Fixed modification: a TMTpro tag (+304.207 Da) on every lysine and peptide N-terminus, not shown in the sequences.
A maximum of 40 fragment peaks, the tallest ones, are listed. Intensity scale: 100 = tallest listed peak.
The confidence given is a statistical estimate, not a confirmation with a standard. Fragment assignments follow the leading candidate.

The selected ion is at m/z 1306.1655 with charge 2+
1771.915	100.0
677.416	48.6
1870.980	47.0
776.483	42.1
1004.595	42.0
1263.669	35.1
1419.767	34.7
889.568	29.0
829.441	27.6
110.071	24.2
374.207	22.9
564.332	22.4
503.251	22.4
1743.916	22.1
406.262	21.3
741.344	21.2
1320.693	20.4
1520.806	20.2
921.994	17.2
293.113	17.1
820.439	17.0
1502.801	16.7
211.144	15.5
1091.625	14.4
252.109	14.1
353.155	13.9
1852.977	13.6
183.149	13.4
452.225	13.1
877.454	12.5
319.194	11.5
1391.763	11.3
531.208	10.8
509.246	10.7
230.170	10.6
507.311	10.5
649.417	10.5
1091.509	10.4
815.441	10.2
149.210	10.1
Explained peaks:
110.071	immonium H
183.149	int(PI-CO)
211.144	int(PI)
252.109	int(HN)
293.113	int(YE)
353.155	int(THN)
374.207	int(PIY)
406.262	b1
452.225	int(VTHN)
503.251	int(PIYE)
507.311	b2
531.208	y4
564.332	b3
649.417	a4
677.416	b4
741.344	y6
776.483	b5
820.439	b14-H2O^2
829.441	b14^2
877.454	b15-H2O^2
889.568	b6
1004.595	b7
1091.509	y9
1091.625	b8
1263.669	b10
1320.693	b11
1391.763	a12
1419.767	b12
1502.801	b13-H2O
1520.806	b13
1743.916	a15
1771.915	b15
1852.977	b16-H2O
1870.980	b16
Likeliest peptide: TTGIVLDSGDGVTHNVPIYEGY
Conf.: near certain, 99%
Could also be: none in contention
Mods: only the fixed ones
Molecular formula: C110[13C]7H180N26[15N]2O39
Mass error: +1.0 ppm
Matched intensity: 92%
Precursor neutral mass: 2610.316 Da
Residues the ladder does not order: G9-D10, P17-I18, Y19-Y22

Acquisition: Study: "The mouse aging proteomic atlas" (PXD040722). Sample from Mus musculus. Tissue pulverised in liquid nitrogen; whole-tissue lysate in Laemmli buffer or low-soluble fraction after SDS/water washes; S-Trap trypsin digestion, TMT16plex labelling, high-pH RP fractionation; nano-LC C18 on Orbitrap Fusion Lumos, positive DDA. Conditions of this sample: strain: C57BL/6J; genotype: wild type; mixed in run: ages 6, 15, 24 and 30 months. The protease here was trypsin. Instrument used: Orbitrap Fusion Lumos.